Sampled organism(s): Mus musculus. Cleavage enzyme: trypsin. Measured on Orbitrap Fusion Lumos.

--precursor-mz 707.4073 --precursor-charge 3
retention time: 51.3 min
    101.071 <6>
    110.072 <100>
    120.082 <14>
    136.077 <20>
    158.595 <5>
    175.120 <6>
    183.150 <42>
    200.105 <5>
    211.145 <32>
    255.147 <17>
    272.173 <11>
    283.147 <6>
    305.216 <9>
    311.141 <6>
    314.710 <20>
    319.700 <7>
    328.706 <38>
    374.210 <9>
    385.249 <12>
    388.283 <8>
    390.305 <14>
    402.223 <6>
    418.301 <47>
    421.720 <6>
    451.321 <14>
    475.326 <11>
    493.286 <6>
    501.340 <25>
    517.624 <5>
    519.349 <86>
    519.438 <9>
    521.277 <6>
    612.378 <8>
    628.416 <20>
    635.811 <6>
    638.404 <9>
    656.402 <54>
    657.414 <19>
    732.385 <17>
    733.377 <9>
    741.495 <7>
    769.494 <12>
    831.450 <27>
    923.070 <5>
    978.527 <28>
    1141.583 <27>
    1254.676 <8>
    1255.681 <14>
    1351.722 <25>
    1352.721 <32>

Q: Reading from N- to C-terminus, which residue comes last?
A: Arginine (R)

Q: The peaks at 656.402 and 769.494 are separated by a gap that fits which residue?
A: Between the peaks lies a gap of 113.092, matching leucine or isoleucine (L/I), for which the residue mass is 113.084.

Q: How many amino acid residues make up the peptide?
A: 15 residues long.

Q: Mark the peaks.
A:
m/z 175.120: y1
m/z 272.173: y2
m/z 732.385: y6
m/z 831.450: y7
m/z 978.527: y8
m/z 1141.583: y9
m/z 1254.676: y10
m/z 1351.722: y11
m/z 418.301: b1
m/z 519.349: b2
m/z 656.402: b3
m/z 328.706: b3++
m/z 769.494: b4
m/z 385.249: b4++
m/z 255.147: y2-NH3
m/z 402.223: y3-NH3
m/z 501.340: b2-H2O
m/z 638.404: b3-H2O
m/z 319.700: b3-H2O++
m/z 390.305: a1
m/z 628.416: a3
m/z 741.495: a4
m/z 183.150: int IP-CO
m/z 200.105: int AQ
m/z 211.145: int IP
m/z 283.147: int YF-CO
m/z 311.141: int YF
m/z 374.210: int PLY
m/z 521.277: int PLYF
m/z 101.071: imm. Q
m/z 110.072: imm. H
m/z 120.082: imm. F
m/z 136.077: imm. Y
m/z 305.216: intact tag
m/z 1352.721: y11 iso1

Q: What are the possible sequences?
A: (+304.21)-ITHIPLYFVNAQFPR
Probability correct: 99%

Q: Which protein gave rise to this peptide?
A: Aladin (Aaas, P58742), residues 479 to 493.